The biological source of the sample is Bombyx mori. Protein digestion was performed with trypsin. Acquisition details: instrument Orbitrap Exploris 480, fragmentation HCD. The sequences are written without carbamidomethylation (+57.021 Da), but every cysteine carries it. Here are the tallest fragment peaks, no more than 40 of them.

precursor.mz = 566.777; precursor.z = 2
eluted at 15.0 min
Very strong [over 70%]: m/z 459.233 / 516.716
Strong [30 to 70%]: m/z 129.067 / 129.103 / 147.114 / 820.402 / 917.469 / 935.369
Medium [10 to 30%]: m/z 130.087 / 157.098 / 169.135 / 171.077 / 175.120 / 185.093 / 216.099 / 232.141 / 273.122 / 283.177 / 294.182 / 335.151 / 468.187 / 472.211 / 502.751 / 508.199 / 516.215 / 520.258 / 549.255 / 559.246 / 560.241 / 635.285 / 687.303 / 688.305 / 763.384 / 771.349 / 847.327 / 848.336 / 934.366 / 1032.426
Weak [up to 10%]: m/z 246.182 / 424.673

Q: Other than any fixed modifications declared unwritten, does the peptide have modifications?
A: No reportable modification.

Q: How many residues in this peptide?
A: Number of residues: 11.

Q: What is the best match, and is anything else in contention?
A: GASPGKDCNVK
Confidence in the match: firm, 99%

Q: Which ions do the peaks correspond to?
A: 129.067 (b2); 129.103 (y1-H2O); 130.087 (y1-NH3); 147.114 (y1); 216.099 (b3); 246.182 (y2); 283.177 (int. PGK); 459.233 (y8++); 502.751 (y9++); 520.258 (y4); 635.285 (y5); 763.384 (y6); 820.402 (y7); 917.469 (y8)
Probable co-eluting peptide: VPSCQSHCR, 2+, precursor 565.75. Ions: 175.120 (y1); 335.151 (y2); 472.211 (y3); 559.246 (y4); 687.303 (y5); 934.366 (y7)